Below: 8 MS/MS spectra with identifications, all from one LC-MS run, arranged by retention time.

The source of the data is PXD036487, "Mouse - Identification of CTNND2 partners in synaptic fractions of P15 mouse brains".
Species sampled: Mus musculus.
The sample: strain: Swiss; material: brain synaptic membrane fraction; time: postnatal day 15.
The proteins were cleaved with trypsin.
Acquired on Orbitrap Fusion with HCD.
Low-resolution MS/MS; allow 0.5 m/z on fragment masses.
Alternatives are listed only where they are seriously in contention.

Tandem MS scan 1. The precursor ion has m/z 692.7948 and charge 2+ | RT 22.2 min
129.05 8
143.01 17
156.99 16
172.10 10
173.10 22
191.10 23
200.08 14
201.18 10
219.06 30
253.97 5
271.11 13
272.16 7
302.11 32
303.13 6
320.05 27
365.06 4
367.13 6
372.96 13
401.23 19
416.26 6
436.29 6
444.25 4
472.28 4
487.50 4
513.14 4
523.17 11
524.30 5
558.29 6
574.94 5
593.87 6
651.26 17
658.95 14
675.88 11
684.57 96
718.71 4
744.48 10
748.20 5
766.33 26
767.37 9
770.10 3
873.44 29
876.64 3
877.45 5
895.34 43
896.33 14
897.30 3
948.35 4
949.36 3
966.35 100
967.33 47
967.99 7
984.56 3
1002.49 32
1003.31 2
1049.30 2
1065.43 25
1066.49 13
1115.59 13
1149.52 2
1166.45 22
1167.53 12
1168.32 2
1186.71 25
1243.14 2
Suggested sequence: SMTVAEDQSASCR - 0.99
Mods: none
Chemical formula: C52H89N17O23S2
Calculated monoisotopic mass: 1383.5759 Da
Explained intensity: 68%
Assigned peaks:
m/z 365.06: y3
m/z 436.29: y4
m/z 523.17: y5
m/z 651.26: y6
m/z 766.33: y7
m/z 895.34: y8
m/z 966.35: y9
m/z 1065.43: y10
m/z 1166.45: y11
m/z 219.06: b2
m/z 320.05: b3
m/z 156.99: y1-H2O
m/z 748.20: y7-H2O
m/z 877.45: y8-H2O
m/z 948.35: y9-H2O
m/z 1149.52: y11-NH3
m/z 302.11: b3-H2O
m/z 401.23: b4-H2O
m/z 472.28: b5-H2O
m/z 1002.49: b10-H2O
m/z 191.10: a2
m/z 684.57: p-NH3++
m/z 524.30: y5 M+1
m/z 767.37: y7 M+1
m/z 896.33: y8 M+1
m/z 967.33: y9 M+1
m/z 1066.49: y10 M+1
m/z 1167.53: y11 M+1

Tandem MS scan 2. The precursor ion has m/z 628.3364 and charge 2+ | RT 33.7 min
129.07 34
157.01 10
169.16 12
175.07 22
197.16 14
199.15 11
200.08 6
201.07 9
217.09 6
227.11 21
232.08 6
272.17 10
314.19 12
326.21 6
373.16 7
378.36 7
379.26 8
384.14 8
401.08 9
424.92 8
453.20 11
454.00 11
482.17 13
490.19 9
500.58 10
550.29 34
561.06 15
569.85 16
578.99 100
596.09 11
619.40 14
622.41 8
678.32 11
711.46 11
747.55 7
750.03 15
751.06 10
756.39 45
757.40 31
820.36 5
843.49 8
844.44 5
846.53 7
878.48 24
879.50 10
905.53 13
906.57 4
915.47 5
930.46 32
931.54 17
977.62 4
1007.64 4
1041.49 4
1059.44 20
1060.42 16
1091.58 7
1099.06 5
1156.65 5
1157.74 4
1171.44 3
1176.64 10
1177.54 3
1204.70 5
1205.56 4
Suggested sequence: VPESSPVGSAIGR - 0.99
Mods: none
Chemical formula: C53H90N16O19
Calculated monoisotopic mass: 1254.6568 Da
Explained intensity: 45%
Assigned peaks:
m/z 175.07: y1
m/z 232.08: y2
m/z 756.39: y8
m/z 843.49: y9
m/z 930.46: y10
m/z 1059.44: y11
m/z 1156.65: y12
m/z 578.99: y12++
m/z 197.16: b2
m/z 326.21: b3
m/z 157.01: y1-H2O
m/z 1041.49: y11-H2O
m/z 569.85: y12-H2O++
m/z 482.17: b5-H2O
m/z 678.32: b7-H2O
m/z 169.16: a2
m/z 619.40: p-H2O++
m/z 844.44: y9 M+1
m/z 931.54: y10 M+1
m/z 1060.42: y11 M+1
m/z 1157.74: y12 M+1

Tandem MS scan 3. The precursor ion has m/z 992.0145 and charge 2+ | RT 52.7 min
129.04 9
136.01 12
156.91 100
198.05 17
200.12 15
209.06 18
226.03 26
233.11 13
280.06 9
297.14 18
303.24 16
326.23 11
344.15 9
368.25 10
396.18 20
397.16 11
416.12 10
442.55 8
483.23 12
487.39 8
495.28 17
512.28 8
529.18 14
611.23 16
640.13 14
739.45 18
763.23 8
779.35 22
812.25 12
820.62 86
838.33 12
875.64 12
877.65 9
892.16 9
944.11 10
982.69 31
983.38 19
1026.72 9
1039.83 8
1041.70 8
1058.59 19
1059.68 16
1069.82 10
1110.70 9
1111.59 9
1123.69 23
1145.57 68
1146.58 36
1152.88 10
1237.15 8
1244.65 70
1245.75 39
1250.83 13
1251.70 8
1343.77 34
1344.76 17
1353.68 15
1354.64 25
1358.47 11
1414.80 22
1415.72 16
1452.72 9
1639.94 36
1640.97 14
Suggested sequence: GSAQPQAVVSSQNEALLGAR - 0.90
Mods: none
Chemical formula: C82H139N27O30
Calculated monoisotopic mass: 1982.0181 Da
Explained intensity: 51%
Assigned peaks:
m/z 303.24: y3
m/z 1058.59: y10
m/z 1145.57: y11
m/z 1244.65: y12
m/z 1343.77: y13
m/z 1414.80: y14
m/z 1639.94: y16
m/z 820.62: y16++
m/z 344.15: b4
m/z 739.45: b8
m/z 838.33: b9
m/z 512.28: y5-NH3
m/z 1041.70: y10-NH3
m/z 763.23: y15-H2O++
m/z 875.64: y17-H2O++
m/z 198.05: b3-H2O
m/z 326.23: b4-H2O
m/z 982.69: p-H2O++
m/z 1059.68: y10 M+1
m/z 1146.58: y11 M+1
m/z 1245.75: y12 M+1
m/z 1344.76: y13 M+1
m/z 1415.72: y14 M+1
m/z 1640.97: y16 M+1

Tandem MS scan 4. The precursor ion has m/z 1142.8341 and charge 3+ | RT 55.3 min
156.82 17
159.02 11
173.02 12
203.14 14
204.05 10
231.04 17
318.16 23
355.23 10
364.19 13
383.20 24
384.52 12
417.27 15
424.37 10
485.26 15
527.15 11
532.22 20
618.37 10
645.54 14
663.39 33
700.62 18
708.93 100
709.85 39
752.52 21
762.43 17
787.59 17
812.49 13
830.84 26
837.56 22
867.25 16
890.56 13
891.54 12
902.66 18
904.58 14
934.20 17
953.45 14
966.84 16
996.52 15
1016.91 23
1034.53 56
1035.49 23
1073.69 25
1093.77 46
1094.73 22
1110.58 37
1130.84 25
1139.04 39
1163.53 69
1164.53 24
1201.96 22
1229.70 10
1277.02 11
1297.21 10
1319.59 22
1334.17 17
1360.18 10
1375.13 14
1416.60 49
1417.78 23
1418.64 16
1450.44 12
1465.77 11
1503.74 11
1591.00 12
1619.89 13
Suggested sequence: TESGYESSDHVSNGSASLDSPGVEGSGAVMDVGGGK - 0.90
Mods: none
Chemical formula: C138H216N40O60S
Calculated monoisotopic mass: 3425.4801 Da
Explained intensity: 43%
Assigned peaks:
m/z 417.27: y5
m/z 532.22: y6
m/z 663.39: y7
m/z 762.43: y8
m/z 890.56: y10
m/z 1034.53: y12
m/z 1163.53: y13
m/z 1319.59: y15
m/z 1416.60: y16
m/z 708.93: y16++
m/z 1503.74: y17
m/z 752.52: y17++
m/z 231.04: b2
m/z 1450.44: b14
m/z 953.45: b19-H2O++
m/z 203.14: a2
m/z 318.16: y4 or b3
m/z 1035.49: y12 M+1
m/z 1164.53: y13 M+1
m/z 1417.78: y16 M+1

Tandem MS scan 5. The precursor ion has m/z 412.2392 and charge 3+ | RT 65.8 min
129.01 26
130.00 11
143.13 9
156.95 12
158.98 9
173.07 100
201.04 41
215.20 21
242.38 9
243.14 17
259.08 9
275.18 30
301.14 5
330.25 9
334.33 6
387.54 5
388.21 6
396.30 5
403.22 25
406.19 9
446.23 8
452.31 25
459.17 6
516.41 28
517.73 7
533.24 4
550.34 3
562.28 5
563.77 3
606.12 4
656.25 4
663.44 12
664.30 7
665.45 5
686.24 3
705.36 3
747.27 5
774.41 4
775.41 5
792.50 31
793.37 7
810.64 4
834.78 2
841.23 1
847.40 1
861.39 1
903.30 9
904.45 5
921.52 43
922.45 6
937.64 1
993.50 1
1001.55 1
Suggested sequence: LSLEEFIKGAK - 0.99
Mods: none
Chemical formula: C57H95N13O17
Calculated monoisotopic mass: 1233.6969 Da
Explained intensity: 61%
Assigned peaks:
m/z 275.18: y3
m/z 403.22: y4
m/z 516.41: y5
m/z 663.44: y6
m/z 792.50: y7
m/z 921.52: y8
m/z 517.73: y9++
m/z 201.04: b2
m/z 775.41: y7-NH3
m/z 452.31: y8-H2O++
m/z 173.07: a2 or y5+++
m/z 259.08: y5++ or y7-H2O+++
m/z 406.19: p-H2O+++
m/z 793.37: y7 M+1
m/z 922.45: y8 M+1

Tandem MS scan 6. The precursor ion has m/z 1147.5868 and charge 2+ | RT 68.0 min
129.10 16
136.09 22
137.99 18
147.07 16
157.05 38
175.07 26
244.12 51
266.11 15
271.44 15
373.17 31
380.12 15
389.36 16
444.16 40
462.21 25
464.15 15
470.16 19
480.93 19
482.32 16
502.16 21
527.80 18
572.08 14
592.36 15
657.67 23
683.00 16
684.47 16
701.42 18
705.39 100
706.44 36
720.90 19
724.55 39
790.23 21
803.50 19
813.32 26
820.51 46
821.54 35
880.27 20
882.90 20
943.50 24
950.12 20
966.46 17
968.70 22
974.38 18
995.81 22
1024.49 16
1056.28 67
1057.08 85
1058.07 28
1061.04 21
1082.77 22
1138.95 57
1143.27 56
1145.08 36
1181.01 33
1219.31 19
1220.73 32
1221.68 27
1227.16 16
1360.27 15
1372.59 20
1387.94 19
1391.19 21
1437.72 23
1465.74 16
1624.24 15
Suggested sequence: (ac)-SDGAAEKQSGTPGFLTPPAPVPK - 0.90
Mods: acetylation on the N-terminus
Chemical formula: C102H160N26O34
Calculated monoisotopic mass: 2293.1590 Da
Explained intensity: 28%
Assigned peaks:
m/z 147.07: y1
m/z 244.12: y2
m/z 705.39: y7
m/z 1220.73: y12
m/z 1465.74: y15
m/z 373.17: b4
m/z 444.16: b5
m/z 701.42: b7
m/z 129.10: y1-H2O
m/z 724.55: y15-H2O++
m/z 1138.95: p-H2O++
m/z 706.44: y7 M+1
m/z 1221.68: y12 M+1

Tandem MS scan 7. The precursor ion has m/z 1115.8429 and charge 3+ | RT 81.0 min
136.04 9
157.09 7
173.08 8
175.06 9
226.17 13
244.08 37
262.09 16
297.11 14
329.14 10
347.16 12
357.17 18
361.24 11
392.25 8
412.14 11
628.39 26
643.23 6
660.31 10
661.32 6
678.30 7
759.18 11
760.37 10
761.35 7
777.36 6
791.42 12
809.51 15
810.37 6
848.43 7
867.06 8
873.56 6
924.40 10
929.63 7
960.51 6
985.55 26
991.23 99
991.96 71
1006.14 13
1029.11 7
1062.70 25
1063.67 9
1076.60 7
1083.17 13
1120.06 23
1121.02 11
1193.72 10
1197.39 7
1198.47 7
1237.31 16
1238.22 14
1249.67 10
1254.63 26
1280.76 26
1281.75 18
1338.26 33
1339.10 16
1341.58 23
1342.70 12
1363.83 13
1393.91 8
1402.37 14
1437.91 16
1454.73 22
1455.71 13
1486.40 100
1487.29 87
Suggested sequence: SSSIPAQDSSFDLYDDAQLCGSATSLEERPR - 0.99
Mods: none
Chemical formula: C139H217N39O55S
Calculated monoisotopic mass: 3344.5103 Da
Explained intensity: 46%
Assigned peaks:
m/z 809.51: y15++
m/z 867.06: y16++
m/z 924.40: y17++
m/z 1006.14: y18++
m/z 1062.70: y19++
m/z 1120.06: y20++
m/z 1193.72: y21++
m/z 1237.31: y22++
m/z 1280.76: y23++
m/z 1338.26: y24++
m/z 1402.37: y25++
m/z 1437.91: y26++
m/z 1486.40: y27++
m/z 991.23: y27+++
m/z 1029.11: y28+++
m/z 262.09: b3
m/z 873.56: b9
m/z 960.51: b10
m/z 244.08: b3-H2O
m/z 357.17: b4-H2O
m/z 347.16: a4
m/z 175.06: y1 or b2
m/z 136.04: imm. Y

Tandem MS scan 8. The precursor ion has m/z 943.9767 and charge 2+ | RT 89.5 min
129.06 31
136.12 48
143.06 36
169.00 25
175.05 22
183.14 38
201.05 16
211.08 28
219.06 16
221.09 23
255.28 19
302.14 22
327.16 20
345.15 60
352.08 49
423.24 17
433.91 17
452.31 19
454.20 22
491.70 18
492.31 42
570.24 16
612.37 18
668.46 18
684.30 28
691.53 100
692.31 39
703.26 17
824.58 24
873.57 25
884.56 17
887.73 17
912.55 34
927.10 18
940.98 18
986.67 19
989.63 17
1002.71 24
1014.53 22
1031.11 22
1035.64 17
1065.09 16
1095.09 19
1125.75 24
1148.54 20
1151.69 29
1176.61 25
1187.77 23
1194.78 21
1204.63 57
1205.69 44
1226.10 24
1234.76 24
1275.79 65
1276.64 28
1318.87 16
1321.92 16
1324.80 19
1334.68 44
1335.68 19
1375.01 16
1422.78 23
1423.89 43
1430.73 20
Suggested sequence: YGMLFAGGTNGLNVFPTK - 0.90
Mods: none
Chemical formula: C87H131N21O24S
Calculated monoisotopic mass: 1885.9397 Da
Explained intensity: 28%
Assigned peaks:
m/z 345.15: y3
m/z 492.31: y4
m/z 989.63: y9
m/z 1204.63: y12
m/z 1275.79: y13
m/z 1422.78: y14
m/z 221.09: b2
m/z 352.08: b3
m/z 612.37: b5
m/z 129.06: y1-H2O
m/z 327.16: y3-H2O
m/z 1205.69: y12 M+1
m/z 1276.64: y13 M+1